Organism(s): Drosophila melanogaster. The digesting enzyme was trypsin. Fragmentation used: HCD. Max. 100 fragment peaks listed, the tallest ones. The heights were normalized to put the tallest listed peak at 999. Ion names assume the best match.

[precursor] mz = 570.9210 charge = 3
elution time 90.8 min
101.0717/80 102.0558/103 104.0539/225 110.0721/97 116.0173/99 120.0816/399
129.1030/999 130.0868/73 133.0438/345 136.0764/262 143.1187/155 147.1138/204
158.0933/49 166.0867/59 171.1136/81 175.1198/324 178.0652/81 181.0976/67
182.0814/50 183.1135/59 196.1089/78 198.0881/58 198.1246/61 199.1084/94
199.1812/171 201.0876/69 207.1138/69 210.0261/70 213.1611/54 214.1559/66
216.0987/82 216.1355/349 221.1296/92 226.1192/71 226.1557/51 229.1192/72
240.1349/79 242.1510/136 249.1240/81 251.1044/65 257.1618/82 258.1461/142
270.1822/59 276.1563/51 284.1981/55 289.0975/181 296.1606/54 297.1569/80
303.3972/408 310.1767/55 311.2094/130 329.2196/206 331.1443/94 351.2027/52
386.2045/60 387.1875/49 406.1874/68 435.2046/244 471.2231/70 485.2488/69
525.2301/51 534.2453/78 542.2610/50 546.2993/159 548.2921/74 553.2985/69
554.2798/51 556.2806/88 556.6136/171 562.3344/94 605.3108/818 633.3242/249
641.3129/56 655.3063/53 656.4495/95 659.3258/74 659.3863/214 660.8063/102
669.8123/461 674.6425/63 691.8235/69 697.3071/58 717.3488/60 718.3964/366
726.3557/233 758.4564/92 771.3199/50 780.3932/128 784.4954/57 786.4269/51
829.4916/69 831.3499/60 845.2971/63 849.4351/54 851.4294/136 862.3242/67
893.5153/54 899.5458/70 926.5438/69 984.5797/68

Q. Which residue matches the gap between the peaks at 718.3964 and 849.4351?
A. That is a gap of 131.0387, so it matches methionine (M) (residue mass 131.0405).

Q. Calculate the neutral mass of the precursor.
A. (m/z − 1.00728) × 3 = 1709.741 Da.

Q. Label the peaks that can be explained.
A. 129.1030 is y1-H2O | 605.3108 is y5 | 718.3964 is y6 | 133.0438 is imm C(cam) | 435.2046 is y3 | 104.0539 is imm M | 147.1138 is y1 | 289.0975 is internal GAC(cam) | 258.1461 is y2-NH3 | 331.1443 is internal GIC(cam) | 257.1618 is y2-H2O | 101.0717 is imm Q | 548.2921 is y4 | 130.0868 is y1-NH3 | 229.1192 is b2 | 471.2231 is b5 | 862.3242 is b8 | 845.2971 is b8-NH3 | 284.1981 is internal IGI | 849.4351 is y7 | 525.2301 is b6-NH3 | 542.2610 is b6

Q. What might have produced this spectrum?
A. LDANGAC(cam)C(cam)MIGIC(cam)QK
Match confidence: firm, 99%
Lower-ranked matches: none
Likely also present: QLAMSQAEAFSAAQEK (3+, m/z 570.61): 242.1510 is b2 | 276.1563 is y2 | 633.3242 is y6 | 659.3258 is b6 | 780.3932 is y7 | 851.4294 is y8